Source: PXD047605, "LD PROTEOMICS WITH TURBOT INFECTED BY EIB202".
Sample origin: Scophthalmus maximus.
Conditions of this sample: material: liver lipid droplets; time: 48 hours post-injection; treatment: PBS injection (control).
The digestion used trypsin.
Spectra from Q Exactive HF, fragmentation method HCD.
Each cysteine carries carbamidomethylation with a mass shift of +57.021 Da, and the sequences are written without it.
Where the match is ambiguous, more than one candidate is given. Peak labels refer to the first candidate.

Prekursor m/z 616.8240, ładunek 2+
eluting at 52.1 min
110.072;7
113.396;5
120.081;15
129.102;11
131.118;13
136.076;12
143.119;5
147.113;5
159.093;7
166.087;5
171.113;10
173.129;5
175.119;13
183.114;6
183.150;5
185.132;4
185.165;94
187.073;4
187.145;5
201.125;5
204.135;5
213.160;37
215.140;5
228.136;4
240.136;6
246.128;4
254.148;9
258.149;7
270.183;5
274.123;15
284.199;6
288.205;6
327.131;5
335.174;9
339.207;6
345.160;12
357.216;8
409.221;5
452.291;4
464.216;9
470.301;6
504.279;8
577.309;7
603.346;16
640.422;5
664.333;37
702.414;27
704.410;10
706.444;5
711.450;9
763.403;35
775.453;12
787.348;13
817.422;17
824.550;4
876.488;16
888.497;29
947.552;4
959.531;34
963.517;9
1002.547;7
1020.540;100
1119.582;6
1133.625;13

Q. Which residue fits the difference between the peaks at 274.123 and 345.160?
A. The observed gap, 71.037, agrees with the residue mass of alanine (A), 71.037.

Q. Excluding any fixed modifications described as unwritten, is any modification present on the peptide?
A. No, none to report.

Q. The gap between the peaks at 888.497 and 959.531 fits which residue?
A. Here the gap is 71.034, a match for alanine (A) with its residue mass of 71.037.

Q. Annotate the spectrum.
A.
175.119 → y1 +R
288.205 → y2 +L
504.279 → y4 +SE
603.346 → y5 +V
702.414 → y6 +V
888.497 → y7 +W
959.531 → y8 +A
274.123 → b2 +LC
345.160 → b3 +A
246.128 → a2
159.093 → W immonium

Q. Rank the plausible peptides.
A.
* LCAWVVSELR, probability 99%
Likely also present: VLGSLVSLEMGK/2 at m/z 616.85, with y1 147.113, y2 204.135, b2 213.160, b3 270.183, y3 335.174, b4 357.216, y4 464.216, b5 470.301, y6 664.333, y7 763.403, y8 876.488, y9 963.517, y10 1020.540, y11 1133.625